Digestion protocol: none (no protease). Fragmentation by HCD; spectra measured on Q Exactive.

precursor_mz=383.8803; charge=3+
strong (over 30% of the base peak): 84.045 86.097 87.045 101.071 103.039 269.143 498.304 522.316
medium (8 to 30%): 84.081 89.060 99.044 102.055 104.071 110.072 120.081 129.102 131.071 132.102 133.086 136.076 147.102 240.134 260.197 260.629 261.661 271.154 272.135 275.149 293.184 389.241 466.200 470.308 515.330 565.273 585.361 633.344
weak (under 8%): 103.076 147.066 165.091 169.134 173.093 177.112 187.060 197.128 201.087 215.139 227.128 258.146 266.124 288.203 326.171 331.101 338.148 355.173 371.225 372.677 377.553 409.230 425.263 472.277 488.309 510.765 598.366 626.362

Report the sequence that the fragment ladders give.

In neutral form, the 3+ precursor at m/z 383.8803 has a mass of 1148.619 Da.

y ions, from the C-terminus, starting at water plus a proton (19.018):
y1 132.102: +113.084 = L/I
y2 260.197: +128.095 = K
y3 389.241: +129.044 = E
y4 488.309: +99.068 = V
y5 585.361: +97.052 = P
Beyond the last y ion, up to the whole peptide (MH+): 564.27 = unidentified residues

From a start of one proton (1.007), the b ions read from the N-terminal end:
b2 201.087: +200.080 = a gap, perhaps A + E, or C + P
b3 338.148: +137.061 = H
b5 565.273: +227.125 = a gap, perhaps A + R, or L/I + N, or Q + V

From these steps alone: (200.080 Da)H(227.125 Da)PVEKL. L stands for leucine or isoleucine, which have the same mass.

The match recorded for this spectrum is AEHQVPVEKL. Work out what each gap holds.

- AE: calculated 200.080, observed 200.080
- QV: calculated 227.127, observed 227.125
Calculated mass 1148.619 Da; observed 1148.619 Da.

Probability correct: 99%
Fragment ions: {"immonium E-H2O": 84.045, "immonium K-NH3": 84.081, "immonium L/I": 86.097, "immonium Q": 101.071, "immonium E": 102.055, "immonium H": 110.072, "y1": 132.102, "a2": 173.093, "b2": 201.087, "y2": 260.197, "y5++": 293.184, "int. PVE": 326.171, "b3": 338.148, "y3-H2O": 371.225, "y3": 389.241, "y4": 488.309, "b5": 565.273, "y5": 585.361}